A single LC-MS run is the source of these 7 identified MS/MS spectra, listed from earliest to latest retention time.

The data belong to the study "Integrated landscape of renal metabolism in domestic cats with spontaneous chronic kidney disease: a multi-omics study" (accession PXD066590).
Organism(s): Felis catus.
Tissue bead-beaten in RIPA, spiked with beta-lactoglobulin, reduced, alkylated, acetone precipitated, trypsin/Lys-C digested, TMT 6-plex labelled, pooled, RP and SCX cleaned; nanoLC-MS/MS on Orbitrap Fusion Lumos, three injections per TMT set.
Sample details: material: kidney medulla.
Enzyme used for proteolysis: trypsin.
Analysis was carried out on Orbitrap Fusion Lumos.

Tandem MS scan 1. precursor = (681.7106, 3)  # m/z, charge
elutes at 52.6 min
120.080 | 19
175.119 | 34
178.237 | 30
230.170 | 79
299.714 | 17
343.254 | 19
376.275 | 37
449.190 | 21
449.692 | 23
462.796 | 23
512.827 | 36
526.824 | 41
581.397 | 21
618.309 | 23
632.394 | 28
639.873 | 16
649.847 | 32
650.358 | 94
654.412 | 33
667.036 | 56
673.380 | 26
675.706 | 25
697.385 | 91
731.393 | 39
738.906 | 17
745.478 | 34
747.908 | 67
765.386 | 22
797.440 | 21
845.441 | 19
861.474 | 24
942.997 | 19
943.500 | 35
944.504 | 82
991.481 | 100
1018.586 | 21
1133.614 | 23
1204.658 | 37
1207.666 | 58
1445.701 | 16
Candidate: [TMT6plex]-LVRPGTAQPEDTVQFR
Confidence in the match: 0.99
PTMs: a TMT 6/10/11-plex tag on the N-terminus; Chemical formula: C87[13C]4H148N25[15N]O27; Mass error: -0.6 ppm; Share of listed intensity explained: 51%; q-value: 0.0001
Interpreted peaks: immonium F = 120.080, y1 = 175.119, intact tag = 230.170, b3^2 = 299.714, b1 = 343.254, b7^2 = 462.796, b8^2 = 526.824, b3-NH3 = 581.397, b10^2 = 639.873, y5 = 650.358, prec-H2O^3 = 675.706, b11^2 = 697.385, b12-H2O^2 = 738.906, b12^2 = 747.908, y6 = 765.386, b13^2 = 797.440, b14^2 = 861.474, y8 = 991.481, y13 = 1445.701
Apparently also in the isolation window: [TMT6plex]-DC[Carbamidomethyl]LINAAK[TMT6plex] (2+), giving y1 = 376.275, b3 = 618.309, y4 = 632.394, b4 = 731.393, y5 = 745.478, b5 = 845.441, y7 = 1018.586

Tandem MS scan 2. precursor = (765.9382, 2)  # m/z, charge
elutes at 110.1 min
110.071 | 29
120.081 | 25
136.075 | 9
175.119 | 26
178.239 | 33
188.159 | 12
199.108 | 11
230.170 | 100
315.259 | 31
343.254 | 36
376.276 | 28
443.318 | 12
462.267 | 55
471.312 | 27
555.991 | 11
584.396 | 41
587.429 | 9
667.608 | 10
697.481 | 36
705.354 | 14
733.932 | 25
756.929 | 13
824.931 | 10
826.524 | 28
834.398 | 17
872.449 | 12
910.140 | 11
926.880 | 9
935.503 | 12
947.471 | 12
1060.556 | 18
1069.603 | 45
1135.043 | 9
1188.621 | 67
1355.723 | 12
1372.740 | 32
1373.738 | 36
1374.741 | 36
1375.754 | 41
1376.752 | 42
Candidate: [TMT6plex]-IGALLEQDSVTR
Confidence in the match: 0.99
PTMs: a TMT 6/10/11-plex tag on the N-terminus; Chemical formula: C63[13C]4H116N17[15N]O22; Mass error: +0.2 ppm; Share of listed intensity explained: 55%; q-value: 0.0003; Protein match: ADP-ribosylhydrolase ARH3 (ADPRS, A0ABI7ZRU0)
Interpreted peaks: y1 = 175.119, intact tag = 230.170, a1 = 315.259, b1 = 343.254, a3 = 443.318, y4 = 462.267, b3 = 471.312, b4 = 584.396, b5 = 697.481, y6 = 705.354, prec-H2O^2 = 756.929, b6 = 826.524, y7 = 834.398, y8 = 947.471, y9 = 1060.556, b8 = 1069.603, y11 = 1188.621

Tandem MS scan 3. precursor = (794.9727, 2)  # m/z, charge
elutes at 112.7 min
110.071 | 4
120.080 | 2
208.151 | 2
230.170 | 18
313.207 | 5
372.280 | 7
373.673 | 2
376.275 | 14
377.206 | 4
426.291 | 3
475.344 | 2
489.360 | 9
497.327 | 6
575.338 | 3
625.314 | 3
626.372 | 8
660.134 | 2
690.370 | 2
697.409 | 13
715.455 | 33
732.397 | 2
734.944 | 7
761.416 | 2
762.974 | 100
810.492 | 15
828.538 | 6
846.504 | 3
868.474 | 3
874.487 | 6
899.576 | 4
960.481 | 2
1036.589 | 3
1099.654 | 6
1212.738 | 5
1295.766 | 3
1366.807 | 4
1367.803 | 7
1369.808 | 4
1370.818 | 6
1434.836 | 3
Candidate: [TMT6plex]-M[Oxidation]IAEALPELK[TMT6plex]
Confidence in the match: 0.99
PTMs: a TMT 6/10/11-plex tag on the N-terminus, oxidation on M1 and a TMT 6/10/11-plex tag on K10; Chemical formula: C66[13C]8H127N13[15N]2O20S; Mass error: -0.2 ppm; Share of listed intensity explained: 77%; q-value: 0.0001; Protein match: Malate dehydrogenase, mitochondrial (MDH2, K0J107)
Interpreted peaks: intact tag = 230.170, y1 = 376.275, b1 = 377.206, b2-CH4SO = 426.291, y2 = 489.360, b3-CH4SO = 497.327, b4-CH4SO = 626.372, b4 = 690.370, b5-CH4SO = 697.409, y4 = 715.455, prec-CH4SO^2 = 762.974, b6-CH4SO = 810.492, y5 = 828.538, b6 = 874.487, y6 = 899.576, b8-CH4SO = 1036.589, y8 = 1099.654, y9 = 1212.738

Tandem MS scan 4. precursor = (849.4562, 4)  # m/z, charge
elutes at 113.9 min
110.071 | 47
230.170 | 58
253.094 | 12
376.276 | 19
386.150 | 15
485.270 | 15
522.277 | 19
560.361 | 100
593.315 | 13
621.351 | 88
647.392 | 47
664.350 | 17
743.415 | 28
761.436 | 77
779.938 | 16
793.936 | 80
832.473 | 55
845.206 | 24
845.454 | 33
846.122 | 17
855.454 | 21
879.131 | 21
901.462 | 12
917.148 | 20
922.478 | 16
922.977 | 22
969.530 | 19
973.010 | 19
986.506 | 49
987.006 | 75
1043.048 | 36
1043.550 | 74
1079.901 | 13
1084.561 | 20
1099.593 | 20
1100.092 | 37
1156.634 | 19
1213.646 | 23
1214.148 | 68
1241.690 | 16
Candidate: [TMT6plex]-YEAAYGK[TMT6plex]PFTPC[Carbamidomethyl]QLLIDHANSPSK[TMT6plex]
Confidence in the match: 0.99
PTMs: a TMT 6/10/11-plex tag on the N-terminus, a TMT 6/10/11-plex tag on K7, carbamidomethylation on C12 and a TMT 6/10/11-plex tag on K24; Chemical formula: C146[13C]12H243N34[15N]3O43S; Mass error: -1.3 ppm; Share of listed intensity explained: 84%; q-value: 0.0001; Protein match: enoyl-CoA hydratase (HADHA, A0ABI7XMS2)
Interpreted peaks: immonium H = 110.071, intact tag = 230.170, DH internal = 253.094, y1 = 376.276, PC[Carbamidomethyl]Q internal = 386.150, y7^2 = 485.270, b2 = 522.277, y3 = 560.361, b3 = 593.315, b7^2 = 621.351, y4 = 647.392, b4 = 664.350, b9^2 = 743.415, y5 = 761.436, b10^2 = 793.936, y6 = 832.473, prec-NH3^4 = 845.206, prec-NH3^4+i = 845.454, b12^2 = 922.478, b12^2+i = 922.977, y7 = 969.530, b13^2 = 986.506, b13^2+i = 987.006, b14^2 = 1043.048, b14^2+i = 1043.550, y8 = 1084.561, b15^2 = 1099.593, b15^2+i = 1100.092, b17^2 = 1213.646, b7 = 1241.690

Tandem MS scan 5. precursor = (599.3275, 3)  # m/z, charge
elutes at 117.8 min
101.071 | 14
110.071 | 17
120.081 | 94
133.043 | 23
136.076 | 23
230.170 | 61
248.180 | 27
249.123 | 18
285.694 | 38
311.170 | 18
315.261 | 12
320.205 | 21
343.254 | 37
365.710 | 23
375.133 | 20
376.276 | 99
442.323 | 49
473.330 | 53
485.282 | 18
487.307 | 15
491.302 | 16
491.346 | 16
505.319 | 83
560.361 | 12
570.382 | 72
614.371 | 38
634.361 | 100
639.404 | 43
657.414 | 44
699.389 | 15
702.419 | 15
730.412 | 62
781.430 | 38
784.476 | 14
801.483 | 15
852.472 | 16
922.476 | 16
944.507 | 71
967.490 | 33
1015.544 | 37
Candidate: [TMT6plex]-LVQC[Carbamidomethyl]VDAFEEK[TMT6plex]
Confidence in the match: 0.99
PTMs: a TMT 6/10/11-plex tag on the N-terminus, carbamidomethylation on C4 and a TMT 6/10/11-plex tag on K11; Chemical formula: C74[13C]8H132N16[15N]2O24S; Mass error: +0.8 ppm; Share of listed intensity explained: 66%; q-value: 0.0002; Protein match: Myosin light chain kinase, smooth muscle (MYLK, A0ABI7XV90)
Interpreted peaks: immonium Q = 101.071, immonium F = 120.081, immonium C(cam) = 133.043, intact tag = 230.170, a1 = 315.261, b1 = 343.254, C[Carbamidomethyl]VD internal = 375.133, y1 = 376.276, b2 = 442.323, y2-H2O = 487.307, y2 = 505.319, b3 = 570.382, y3 = 634.361, a4 = 702.419, b4 = 730.412, y4 = 781.430, y5 = 852.472, b6 = 944.507, y6 = 967.490, b7 = 1015.544

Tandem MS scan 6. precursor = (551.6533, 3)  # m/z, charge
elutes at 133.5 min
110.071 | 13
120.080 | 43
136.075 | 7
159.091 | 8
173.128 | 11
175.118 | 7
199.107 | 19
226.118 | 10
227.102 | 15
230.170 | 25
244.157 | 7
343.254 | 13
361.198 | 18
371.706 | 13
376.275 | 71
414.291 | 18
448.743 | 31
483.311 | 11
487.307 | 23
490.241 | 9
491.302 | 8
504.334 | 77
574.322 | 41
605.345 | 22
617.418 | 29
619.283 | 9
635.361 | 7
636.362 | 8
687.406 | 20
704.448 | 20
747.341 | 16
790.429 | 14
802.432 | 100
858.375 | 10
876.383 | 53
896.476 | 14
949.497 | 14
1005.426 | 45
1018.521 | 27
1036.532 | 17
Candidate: [TMT6plex]-IAC[Carbamidomethyl]LDFSLQK[TMT6plex]
Confidence in the match: 0.99
PTMs: a TMT 6/10/11-plex tag on the N-terminus, carbamidomethylation on C3 and a TMT 6/10/11-plex tag on K10; Chemical formula: C69[13C]8H127N15[15N]2O20S; Mass error: +0.5 ppm; Share of listed intensity explained: 59%; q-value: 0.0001; Protein match: T-complex protein 1 subunit alpha (TCP1, A0ABI7Z4U7)
Interpreted peaks: immonium F = 120.080, intact tag = 230.170, y2-NH3^2 = 244.157, b1 = 343.254, y1 = 376.275, b2 = 414.291, y2-NH3 = 487.307, y2 = 504.334, b3 = 574.322, y3 = 617.418, b4 = 687.406, y4 = 704.448, b5 = 802.432, b6 = 949.497, b7-H2O = 1018.521, b7 = 1036.532

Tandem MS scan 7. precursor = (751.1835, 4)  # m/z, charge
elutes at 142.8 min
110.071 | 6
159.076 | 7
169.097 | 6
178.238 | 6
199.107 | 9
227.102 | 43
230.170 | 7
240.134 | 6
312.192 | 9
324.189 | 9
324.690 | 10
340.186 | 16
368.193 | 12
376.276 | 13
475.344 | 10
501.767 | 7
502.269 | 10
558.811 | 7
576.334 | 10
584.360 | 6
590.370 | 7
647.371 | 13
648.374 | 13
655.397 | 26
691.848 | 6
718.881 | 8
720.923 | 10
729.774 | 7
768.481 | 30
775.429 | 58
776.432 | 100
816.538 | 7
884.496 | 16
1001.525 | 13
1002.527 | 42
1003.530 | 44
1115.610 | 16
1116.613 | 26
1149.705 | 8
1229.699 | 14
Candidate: [TMT6plex]-APSVALPAAQVPTEPGHFSVLLDVK[TMT6plex]
Confidence in the match: 0.90
PTMs: a TMT 6/10/11-plex tag on the N-terminus and a TMT 6/10/11-plex tag on K25; Chemical formula: C133[13C]8H227N31[15N]2O38; Mass error: -0.2 ppm; Share of listed intensity explained: 39%; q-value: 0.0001; Protein match: SHSP domain-containing protein (HSPB6, A0ABI7X2P6)
Interpreted peaks: immonium H = 110.071, intact tag = 230.170, PAA internal = 240.134, PAAQ internal = 368.193, y1 = 376.276, y2 = 475.344, b4 = 584.360, y3 = 590.370, b5 = 655.397, y11^2 = 720.923, b6 = 768.481, y12-H2O^2 = 776.432, y5 = 816.538, y14^2 = 884.496, y8 = 1149.705